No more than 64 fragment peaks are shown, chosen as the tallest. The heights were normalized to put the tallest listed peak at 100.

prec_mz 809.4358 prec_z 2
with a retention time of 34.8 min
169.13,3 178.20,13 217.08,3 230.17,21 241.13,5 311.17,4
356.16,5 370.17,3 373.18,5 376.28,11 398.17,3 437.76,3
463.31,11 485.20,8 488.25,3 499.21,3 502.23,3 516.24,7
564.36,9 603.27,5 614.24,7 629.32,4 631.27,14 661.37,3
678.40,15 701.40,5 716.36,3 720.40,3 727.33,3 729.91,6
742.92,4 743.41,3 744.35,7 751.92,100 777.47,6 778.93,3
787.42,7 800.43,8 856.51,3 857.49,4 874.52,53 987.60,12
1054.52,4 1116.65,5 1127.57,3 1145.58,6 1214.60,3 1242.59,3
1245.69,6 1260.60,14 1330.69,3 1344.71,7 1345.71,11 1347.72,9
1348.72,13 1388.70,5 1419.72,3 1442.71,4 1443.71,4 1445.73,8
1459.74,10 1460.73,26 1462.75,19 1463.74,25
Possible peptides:
1. DTREELPVNTSK[TMT6plex] (firm, 99%)
Elemental formula: C65[13C]4H117N18[15N]O25; Intensity explained: 62%; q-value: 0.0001; Protein: Protein LYRIC (Mtdh, Q80WJ7); Location: 465-476; Organism: Mus musculus; Observed mass: 1616.857 Da
Fragment ions:
217.08,b2
230.17,tag ion
311.17,internal PVN
356.16,b3-NH3
373.18,b3
376.28,y1
437.76,y6^2
463.31,y2
485.20,b4-NH3
502.23,b4
516.24,internal TREE
564.36,y3
603.27,a5
614.24,b5-NH3
631.27,b5
661.37,y4-NH3
678.40,y4
701.40,y10^2
716.36,a6
727.33,b6-NH3
742.92,y11-H2O^2
743.41,y11-NH3^2
744.35,b6
751.92,y11^2
777.47,y5
800.43,precursor-H2O^2
856.51,y6-H2O
857.49,y6-NH3
874.52,y6
987.60,y7
1054.52,b9
1116.65,y8
1214.60,a11
1242.59,b11
1245.69,y9

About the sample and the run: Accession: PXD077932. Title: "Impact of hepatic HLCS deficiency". The sample is from Mus musculus. Sample details: run type: fraction series; material: liver; genotype: Hlcs floxed; time: 24 h fasted; tmt mix: eGFP-injected control and iCre-injected Hlcs liver knockout; fraction: 4. The protein sample was treated with trypsin for digestion. Instrument: Orbitrap Fusion Lumos (fragmentation by HCD).